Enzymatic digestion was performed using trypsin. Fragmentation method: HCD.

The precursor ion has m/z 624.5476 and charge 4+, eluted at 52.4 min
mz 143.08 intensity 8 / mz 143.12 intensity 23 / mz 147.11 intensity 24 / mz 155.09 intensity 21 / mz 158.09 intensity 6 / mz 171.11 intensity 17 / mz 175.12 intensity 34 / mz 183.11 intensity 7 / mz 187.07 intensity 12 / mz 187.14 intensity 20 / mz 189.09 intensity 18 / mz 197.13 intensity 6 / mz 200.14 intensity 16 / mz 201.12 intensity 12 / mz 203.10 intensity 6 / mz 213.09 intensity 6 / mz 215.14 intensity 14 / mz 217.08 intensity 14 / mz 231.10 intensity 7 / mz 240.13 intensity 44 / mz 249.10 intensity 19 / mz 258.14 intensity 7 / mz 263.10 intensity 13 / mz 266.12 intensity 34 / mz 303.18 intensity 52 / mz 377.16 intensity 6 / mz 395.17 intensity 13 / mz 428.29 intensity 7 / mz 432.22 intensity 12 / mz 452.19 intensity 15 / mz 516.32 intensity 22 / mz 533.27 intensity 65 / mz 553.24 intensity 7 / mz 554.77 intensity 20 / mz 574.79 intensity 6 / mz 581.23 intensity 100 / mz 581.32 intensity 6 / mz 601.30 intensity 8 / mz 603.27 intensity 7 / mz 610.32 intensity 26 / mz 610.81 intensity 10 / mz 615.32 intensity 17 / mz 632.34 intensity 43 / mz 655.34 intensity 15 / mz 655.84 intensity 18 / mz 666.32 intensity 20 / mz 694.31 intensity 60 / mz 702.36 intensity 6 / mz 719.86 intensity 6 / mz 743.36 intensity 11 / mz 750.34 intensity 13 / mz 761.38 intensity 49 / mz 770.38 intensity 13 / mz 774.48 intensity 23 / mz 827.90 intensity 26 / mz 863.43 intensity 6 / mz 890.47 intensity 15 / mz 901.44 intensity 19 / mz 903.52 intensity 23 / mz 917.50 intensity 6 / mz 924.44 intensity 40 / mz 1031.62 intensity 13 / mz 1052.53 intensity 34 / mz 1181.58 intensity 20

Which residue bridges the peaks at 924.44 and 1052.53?
The match is lysine (K): gap 128.09, residue mass 128.09.

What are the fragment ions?
158.09  y1-NH3
175.12  y1
183.11  internal-VT-H2O
187.07  internal-EG
189.09  internal-DT-CO
201.12  internal-VT
203.10  internal-TE-CO
213.09  internal-TE-H2O
217.08  internal-DT
231.10  internal-TE
240.13  internal-EK-H2O
249.10  b2-NH3
258.14  internal-EK
263.10  internal-FD
266.12  b2
303.18  y2
377.16  b3-H2O
395.17  b3
432.22  y3
452.19  b4
533.27  y4
553.24  a5
581.23  b5
601.30  y14+++
632.34  y5
655.34  y10++
655.84  y10++ iso1
666.32  a6
694.31  b6
719.86  y11++
743.36  y6-H2O
761.38  y6
770.38  y12++
827.90  y13++
901.44  y14++
924.44  y7
1052.53  y8
1181.58  y9

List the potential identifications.
HQEGEIFDTEKEKYEVTEQR
Certainty: confident, 99%

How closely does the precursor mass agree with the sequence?
The calculated m/z comes out at 624.5476, for an error of 0.0 ppm.